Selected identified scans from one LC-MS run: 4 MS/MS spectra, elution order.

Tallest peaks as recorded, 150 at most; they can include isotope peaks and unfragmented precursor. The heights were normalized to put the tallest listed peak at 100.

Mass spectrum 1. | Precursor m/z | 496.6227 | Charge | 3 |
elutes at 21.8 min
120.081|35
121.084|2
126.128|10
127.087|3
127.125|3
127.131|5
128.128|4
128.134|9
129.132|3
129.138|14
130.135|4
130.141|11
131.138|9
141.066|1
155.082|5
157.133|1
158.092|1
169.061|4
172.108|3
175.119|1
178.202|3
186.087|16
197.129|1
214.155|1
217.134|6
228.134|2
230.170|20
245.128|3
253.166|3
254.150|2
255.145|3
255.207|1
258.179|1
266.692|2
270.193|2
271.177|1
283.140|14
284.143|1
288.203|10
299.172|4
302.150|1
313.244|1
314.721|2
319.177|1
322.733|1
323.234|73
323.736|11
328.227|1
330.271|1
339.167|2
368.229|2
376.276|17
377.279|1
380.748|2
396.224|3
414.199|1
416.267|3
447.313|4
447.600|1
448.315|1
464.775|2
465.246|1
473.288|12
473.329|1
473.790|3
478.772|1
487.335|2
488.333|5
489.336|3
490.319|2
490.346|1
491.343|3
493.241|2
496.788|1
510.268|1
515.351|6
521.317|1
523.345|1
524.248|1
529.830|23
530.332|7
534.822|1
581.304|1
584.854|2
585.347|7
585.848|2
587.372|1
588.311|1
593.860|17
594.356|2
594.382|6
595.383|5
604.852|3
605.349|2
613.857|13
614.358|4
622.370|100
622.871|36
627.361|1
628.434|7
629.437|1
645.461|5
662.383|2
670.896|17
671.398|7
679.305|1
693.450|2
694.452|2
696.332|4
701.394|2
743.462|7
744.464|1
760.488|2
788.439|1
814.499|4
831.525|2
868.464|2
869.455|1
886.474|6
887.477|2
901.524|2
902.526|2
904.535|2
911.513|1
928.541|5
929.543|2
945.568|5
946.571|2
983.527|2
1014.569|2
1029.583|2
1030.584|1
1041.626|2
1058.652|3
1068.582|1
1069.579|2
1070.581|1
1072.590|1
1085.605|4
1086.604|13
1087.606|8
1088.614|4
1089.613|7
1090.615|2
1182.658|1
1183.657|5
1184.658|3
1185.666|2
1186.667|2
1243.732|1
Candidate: FPGQLNADLRK[TMT6plex]
Chance of being right: 99%
Alternative assignments: -
Identified fragments: 120.08 is F immonium, 121.08 is F immonium isotope, 126.13 is reporter ion, 127.09 is internal PG-CO, 127.13 is reporter ion, 127.13 is reporter ion, 128.13 is reporter ion, 128.13 is reporter ion, 129.13 is reporter ion, 129.14 is reporter ion, 130.14 is reporter ion, 130.14 is reporter ion, 131.14 is reporter ion, 155.08 is internal PG, 158.09 is internal GQ-CO, 186.09 is internal GQ, 217.13 is a2, 228.13 is internal LN, 230.17 is whole tag, 245.13 is b2, 258.18 is y2-NH3++, 266.69 is y2++, 270.19 is internal LR, 283.14 is internal PGQ, 284.14 is internal PGQ isotope, 299.17 is internal GQL, 302.15 is b3, 314.72 is y3-NH3++, 323.23 is y3++, 323.74 is y3++ isotope, 376.28 is y1, 377.28 is y1 isotope, 380.75 is y4++, 396.22 is internal PGQL, 414.20 is internal LNAD, 416.27 is y5++, 447.60 is y10+++, 464.78 is y6-NH3++, 473.29 is y6++, 473.79 is y6++ isotope, 510.27 is internal PGQLN, 515.35 is y2-NH3, 521.32 is y7-NH3++, 529.83 is y7++, 530.33 is y7++ isotope, 581.30 is internal PGQLNA, 584.85 is y8-H2O++, 585.35 is y8-NH3++, 585.85 is y8-NH3++ isotope, 593.86 is y8++, 594.36 is y8++ isotope, 613.86 is y9-NH3++, 614.36 is y9-NH3++ isotope, 622.37 is y9++, 622.87 is y9++ isotope, 628.43 is y3-NH3, 629.44 is y3-NH3 isotope, 645.46 is y3, 662.38 is y10-NH3++, 670.90 is y10++, 671.40 is y10++ isotope, 743.46 is y4-NH3, 744.46 is y4-NH3 isotope, 760.49 is y4, 814.50 is y5-NH3, 831.53 is y5, 928.54 is y6-NH3, 929.54 is y6-NH3 isotope, 945.57 is y6, 946.57 is y6 isotope, 1041.63 is y7-NH3, 1058.65 is y7, 1243.73 is y9

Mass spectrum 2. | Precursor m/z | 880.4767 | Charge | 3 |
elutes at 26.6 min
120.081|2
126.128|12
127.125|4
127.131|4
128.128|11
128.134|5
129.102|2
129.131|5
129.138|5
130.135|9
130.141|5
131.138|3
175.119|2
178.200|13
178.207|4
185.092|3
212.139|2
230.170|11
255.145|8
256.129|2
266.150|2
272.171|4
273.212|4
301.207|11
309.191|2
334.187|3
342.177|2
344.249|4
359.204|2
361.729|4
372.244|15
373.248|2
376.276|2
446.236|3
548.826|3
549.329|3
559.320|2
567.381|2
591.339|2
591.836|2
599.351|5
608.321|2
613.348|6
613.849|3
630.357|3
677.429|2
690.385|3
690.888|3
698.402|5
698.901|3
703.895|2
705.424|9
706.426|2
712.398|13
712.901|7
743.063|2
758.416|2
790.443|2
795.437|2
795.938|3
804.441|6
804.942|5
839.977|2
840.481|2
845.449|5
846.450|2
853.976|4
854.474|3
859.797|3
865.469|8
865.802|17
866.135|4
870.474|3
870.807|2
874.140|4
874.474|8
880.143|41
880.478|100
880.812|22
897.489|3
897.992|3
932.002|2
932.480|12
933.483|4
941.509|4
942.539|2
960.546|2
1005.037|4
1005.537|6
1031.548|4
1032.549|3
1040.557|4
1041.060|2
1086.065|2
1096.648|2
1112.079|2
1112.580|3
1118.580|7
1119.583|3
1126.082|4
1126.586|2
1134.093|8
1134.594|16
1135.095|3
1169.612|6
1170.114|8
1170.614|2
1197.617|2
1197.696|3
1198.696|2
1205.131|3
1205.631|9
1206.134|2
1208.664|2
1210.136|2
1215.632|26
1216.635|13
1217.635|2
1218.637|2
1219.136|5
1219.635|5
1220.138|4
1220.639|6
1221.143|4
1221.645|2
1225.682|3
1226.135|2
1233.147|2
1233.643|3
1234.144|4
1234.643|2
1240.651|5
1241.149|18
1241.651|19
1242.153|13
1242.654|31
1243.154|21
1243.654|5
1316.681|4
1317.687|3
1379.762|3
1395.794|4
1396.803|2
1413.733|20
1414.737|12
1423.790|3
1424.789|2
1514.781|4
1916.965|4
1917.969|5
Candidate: [TMT6plex]-AAPPRPGTFTPTPSVSSQALSSPR picked at isotope +1
Chance of being right: 99%
Alternative assignments: -
Identified fragments: 120.08 is F immonium, 126.13 is reporter ion, 127.13 is reporter ion, 127.13 is reporter ion, 128.13 is reporter ion, 128.13 is reporter ion, 129.13 is reporter ion, 129.14 is reporter ion, 130.14 is reporter ion, 130.14 is reporter ion, 131.14 is reporter ion, 175.12 is y1, 185.09 is internal PS, 230.17 is whole tag, 255.15 is y2-NH3, 256.13 is internal PGT, 266.15 is internal APP, 272.17 is y2, 273.21 is a1, 301.21 is b1, 342.18 is y3-NH3, 344.25 is a2, 359.20 is y3, 361.73 is b5++, 372.24 is b2, 373.25 is b2 isotope, 446.24 is y4, 559.32 is y5, 608.32 is y12++, 613.35 is b10++, 613.85 is b10++ isotope, 630.36 is y6, 705.42 is b5-NH3, 706.43 is b5-NH3 isotope, 712.40 is b12++, 712.90 is b12++ isotope, 758.42 is y7, 795.44 is b14-H2O++, 795.94 is b14-H2O++ isotope, 804.44 is b14++, 804.94 is b14++ isotope, 845.45 is y8, 846.45 is y8 isotope, 853.98 is b15++, 854.47 is b15++ isotope, 874.14 is parent-H2O+++, 874.47 is parent-NH3+++, 880.14 is parent+++, 880.48 is parent+++ isotope, 880.81 is parent+++ 2nd isotope, 897.49 is b16++, 897.99 is b16++ isotope, 932.00 is b17-H2O++, 932.48 is y9, 933.48 is y9 isotope, 960.55 is b8-NH3, 1005.04 is b18++, 1005.54 is b18++ isotope, 1031.55 is y10, 1032.55 is y10 isotope, 1040.56 is b19++, 1041.06 is b19++ isotope, 1118.58 is y11, 1119.58 is y11 isotope, 1134.09 is y22++, 1134.59 is y22++ isotope, 1135.10 is y22++ 2nd isotope, 1169.61 is y23++, 1170.11 is y23++ isotope, 1170.61 is y23++ 2nd isotope, 1197.62 is y12-H2O, 1197.70 is a10, 1198.70 is a10 isotope, 1208.66 is b10-NH3, 1215.63 is y12, 1216.64 is y12 isotope, 1217.64 is y12 2nd isotope, 1218.64 is y12 3rd isotope, 1225.68 is b10, 1316.68 is y13, 1317.69 is y13 isotope, 1395.79 is a12, 1396.80 is a12 isotope, 1413.73 is y14, 1414.74 is y14 isotope, 1423.79 is b12, 1424.79 is b12 isotope, 1514.78 is y15, 1916.97 is y19, 1917.97 is y19 isotope

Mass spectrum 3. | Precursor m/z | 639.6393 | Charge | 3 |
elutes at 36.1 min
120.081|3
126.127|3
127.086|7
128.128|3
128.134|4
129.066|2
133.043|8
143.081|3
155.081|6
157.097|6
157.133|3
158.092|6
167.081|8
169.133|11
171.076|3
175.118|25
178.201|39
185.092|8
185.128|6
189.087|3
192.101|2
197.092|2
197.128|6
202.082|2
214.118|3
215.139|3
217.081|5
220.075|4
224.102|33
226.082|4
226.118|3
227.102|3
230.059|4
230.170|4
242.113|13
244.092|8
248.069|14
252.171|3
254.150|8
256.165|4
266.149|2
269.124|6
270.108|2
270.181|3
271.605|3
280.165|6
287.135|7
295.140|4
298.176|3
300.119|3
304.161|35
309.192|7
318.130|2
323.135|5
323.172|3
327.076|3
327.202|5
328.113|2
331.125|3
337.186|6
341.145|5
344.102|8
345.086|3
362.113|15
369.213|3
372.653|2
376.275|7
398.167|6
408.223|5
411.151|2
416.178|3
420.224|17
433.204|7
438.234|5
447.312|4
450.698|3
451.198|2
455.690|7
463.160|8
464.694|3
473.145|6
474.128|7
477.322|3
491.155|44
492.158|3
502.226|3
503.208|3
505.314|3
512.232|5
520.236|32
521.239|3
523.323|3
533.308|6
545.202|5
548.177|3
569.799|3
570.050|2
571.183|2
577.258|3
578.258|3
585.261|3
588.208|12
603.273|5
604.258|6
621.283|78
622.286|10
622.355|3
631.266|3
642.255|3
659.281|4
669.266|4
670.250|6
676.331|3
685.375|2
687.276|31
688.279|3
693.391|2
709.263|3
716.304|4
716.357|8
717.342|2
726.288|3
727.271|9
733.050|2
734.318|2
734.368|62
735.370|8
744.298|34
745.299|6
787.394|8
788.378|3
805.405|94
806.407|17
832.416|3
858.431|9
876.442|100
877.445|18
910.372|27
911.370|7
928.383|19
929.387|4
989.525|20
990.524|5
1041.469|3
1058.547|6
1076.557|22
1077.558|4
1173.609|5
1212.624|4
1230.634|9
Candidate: C[Carbamidomethyl]SNEPVGPSIAALTSEER
Chance of being right: 99%
Alternative assignments: -
Identified fragments: 126.13 is reporter ion, 127.09 is internal GP-CO, 128.13 is reporter ion, 128.13 is reporter ion, 133.04 is a1, 143.08 is internal AA, 155.08 is internal GP, 157.10 is internal VG, 157.13 is internal IA-CO, 158.09 is y1-NH3, 167.08 is internal PS-H2O, 169.13 is internal PV-CO, 171.08 is internal TS-H2O, 175.12 is y1, 185.09 is internal PS, 185.13 is internal IA, 189.09 is internal TS, 197.13 is internal PV, 202.08 is internal SN, 215.14 is internal LT, 217.08 is internal SE, 220.08 is a2, 224.10 is internal GPS-H2O, 226.08 is internal NE-H2O, 227.10 is internal EP, 230.06 is b2-H2O, 242.11 is internal GPS, 244.09 is internal NE, 248.07 is b2, 254.15 is internal PVG, 256.17 is internal IAA, 280.17 is internal PSI-H2O, 287.14 is y2-NH3, 298.18 is internal PSI, 300.12 is internal TSE-H2O, 304.16 is y2, 318.13 is internal TSE, 323.14 is internal NEP-H2O, 331.13 is internal SNE, 341.15 is internal NEP, 344.10 is b3-H2O, 345.09 is b3-NH3, 362.11 is b3, 369.21 is internal PSIA, 416.18 is y3-NH3, 433.20 is y3, 438.23 is internal PVGPS, 463.16 is a4, 473.15 is b4-H2O, 474.13 is b4-NH3, 491.16 is b4, 492.16 is b4 isotope, 502.23 is y4-H2O, 503.21 is y4-NH3, 520.24 is y4, 521.24 is y4 isotope, 571.18 is b5-NH3, 588.21 is b5, 603.27 is y5-H2O, 604.26 is y5-NH3, 621.28 is y5, 622.29 is y5 isotope, 659.28 is a6, 669.27 is b6-H2O, 670.25 is b6-NH3, 687.28 is b6, 688.28 is b6 isotope, 716.30 is a7, 716.36 is y6-H2O, 717.34 is y6-NH3, 726.29 is b7-H2O, 727.27 is b7-NH3, 734.37 is y6, 735.37 is y6 isotope, 744.30 is b7, 745.30 is b7 isotope, 787.39 is y7-H2O, 788.38 is y7-NH3, 805.41 is y7, 806.41 is y7 isotope, 858.43 is y8-H2O, 876.44 is y8, 877.45 is y8 isotope, 910.37 is b9-H2O, 911.37 is b9-H2O isotope, 928.38 is b9, 929.39 is b9 isotope, 989.53 is y9, 990.52 is y9 isotope, 1041.47 is b10, 1058.55 is y10-H2O, 1076.56 is y10, 1077.56 is y10 isotope, 1173.61 is y11, 1212.62 is y12-H2O, 1230.63 is y12

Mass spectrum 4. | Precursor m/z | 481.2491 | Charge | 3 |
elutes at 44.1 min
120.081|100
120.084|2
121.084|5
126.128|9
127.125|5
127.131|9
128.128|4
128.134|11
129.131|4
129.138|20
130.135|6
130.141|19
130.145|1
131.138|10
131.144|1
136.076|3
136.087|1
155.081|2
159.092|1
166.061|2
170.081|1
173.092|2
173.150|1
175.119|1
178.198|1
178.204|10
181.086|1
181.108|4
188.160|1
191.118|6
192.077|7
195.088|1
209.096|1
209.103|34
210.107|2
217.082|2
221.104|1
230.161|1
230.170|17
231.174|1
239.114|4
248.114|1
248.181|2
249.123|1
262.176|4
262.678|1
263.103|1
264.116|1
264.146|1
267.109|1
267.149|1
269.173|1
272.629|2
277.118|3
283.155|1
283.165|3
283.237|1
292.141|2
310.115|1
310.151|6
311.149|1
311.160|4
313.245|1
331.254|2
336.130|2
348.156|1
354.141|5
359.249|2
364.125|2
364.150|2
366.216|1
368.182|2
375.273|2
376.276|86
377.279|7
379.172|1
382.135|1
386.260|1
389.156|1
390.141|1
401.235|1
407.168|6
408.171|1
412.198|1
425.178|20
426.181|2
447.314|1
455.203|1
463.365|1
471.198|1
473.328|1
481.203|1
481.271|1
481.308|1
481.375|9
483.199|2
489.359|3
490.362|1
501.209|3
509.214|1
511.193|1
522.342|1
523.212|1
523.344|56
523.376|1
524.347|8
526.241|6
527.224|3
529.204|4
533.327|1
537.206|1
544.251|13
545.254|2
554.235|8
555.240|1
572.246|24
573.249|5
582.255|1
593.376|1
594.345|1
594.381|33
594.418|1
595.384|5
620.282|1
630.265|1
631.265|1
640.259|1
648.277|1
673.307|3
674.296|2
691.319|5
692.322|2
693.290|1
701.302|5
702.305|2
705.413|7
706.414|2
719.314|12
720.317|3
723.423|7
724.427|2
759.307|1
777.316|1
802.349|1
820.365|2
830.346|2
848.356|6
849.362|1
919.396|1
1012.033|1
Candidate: AHTDFFEAFK[TMT6plex]
Chance of being right: 99%
Alternative assignments: -
Identified fragments: 120.08 is F immonium, 121.08 is F immonium isotope, 126.13 is reporter ion, 127.13 is reporter ion, 127.13 is reporter ion, 128.13 is reporter ion, 128.13 is reporter ion, 129.13 is reporter ion, 129.14 is reporter ion, 130.14 is reporter ion, 130.14 is reporter ion, 130.15 is reporter ion, 131.14 is reporter ion, 131.14 is reporter ion, 181.11 is a2, 209.10 is b2, 210.11 is b2 isotope, 217.08 is internal TD, 221.10 is internal HT-H2O, 230.17 is whole tag, 231.17 is whole tag isotope, 239.11 is internal HT, 249.12 is internal FE-CO, 262.18 is y2++, 262.68 is y2++ isotope, 263.10 is internal DF, 277.12 is internal FE, 292.14 is b3-H2O, 310.15 is b3, 336.13 is internal HTD-H2O, 348.16 is internal FEA, 354.14 is internal HTD, 359.25 is y1-NH3, 364.15 is internal TDF, 376.28 is y1, 377.28 is y1 isotope, 407.17 is b4-H2O, 408.17 is b4-H2O isotope, 425.18 is b4, 426.18 is b4 isotope, 501.21 is internal HTDF, 523.34 is y2, 524.35 is y2 isotope, 544.25 is a5, 545.25 is a5 isotope, 554.24 is b5-H2O, 555.24 is b5-H2O isotope, 572.25 is b5, 573.25 is b5 isotope, 594.38 is y3, 595.38 is y3 isotope, 691.32 is a6, 692.32 is a6 isotope, 701.30 is b6-H2O, 702.31 is b6-H2O isotope, 705.41 is y4-H2O, 706.41 is y4-H2O isotope, 719.31 is b6, 720.32 is b6 isotope, 723.42 is y4, 724.43 is y4 isotope, 820.37 is a7, 830.35 is b7-H2O, 848.36 is b7, 849.36 is b7 isotope, 919.40 is b8

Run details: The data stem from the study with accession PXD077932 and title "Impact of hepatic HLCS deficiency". This sample is of Mus musculus origin. Sample details: run type: fraction series; material: liver; genotype: Hlcs floxed; time: 24 h fasted; tmt mix: eGFP-injected control and iCre-injected Hlcs liver knockout; fraction: 1. The proteins had been digested by trypsin. Data were collected with HCD fragmentation on Orbitrap Fusion Lumos.